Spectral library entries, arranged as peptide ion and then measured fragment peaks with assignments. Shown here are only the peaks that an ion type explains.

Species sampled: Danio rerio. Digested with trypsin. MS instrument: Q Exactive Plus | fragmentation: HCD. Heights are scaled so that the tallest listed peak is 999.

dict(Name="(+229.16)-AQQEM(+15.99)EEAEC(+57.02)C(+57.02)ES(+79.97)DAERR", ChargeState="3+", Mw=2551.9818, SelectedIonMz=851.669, m_z=[102.055, 112.087, 133.043, 166.113, 175.119, 230.170, 259.092, 266.153, 273.211, 301.206, 313.210, 323.666, 331.219, 358.177, 422.699, 429.265, 531.299, 557.323, 582.728, 647.250, 658.371, 682.768, 686.365, 747.289, 769.401, 819.006, 830.332, 833.399, 898.444, 962.442, 1027.488, 1091.485, 1098.526, 1162.518, 1227.569, 1291.562], rel=[54, 28, 32, 53, 134, 51, 20, 323, 21, 47, 21, 110, 85, 70, 23, 59, 52, 70, 96, 22, 40, 80, 117, 31, 34, 999, 139, 38, 49, 32, 59, 54, 30, 22, 53, 31], assignment=["imm(E)", "imm(R-NH3)", "imm(C(cam))", "y(2)++", "y(1)", "cleaved tag", "int EE", "y(4)++", "a(1)", "b(1)", "y(2)-H2O", "y(5)++", "y(2)", "y(6)-H3PO4++", "y(7)-H3PO4++", "b(2)", "y(4)", "b(3)", "y(9)-H3PO4++", "y(10)-H3PO4++", "a(4)", "y(11)-H3PO4++", "b(4)", "y(12)-H3PO4++", "b(5)-CH4SO", "precursor-H3PO4+++", "precursor-CH4SO+++", "b(5)", "b(6)-CH4SO", "b(6)", "b(7)-CH4SO", "b(7)", "b(8)-CH4SO", "b(8)", "b(9)-CH4SO", "b(9)"])
Probability correct: 99%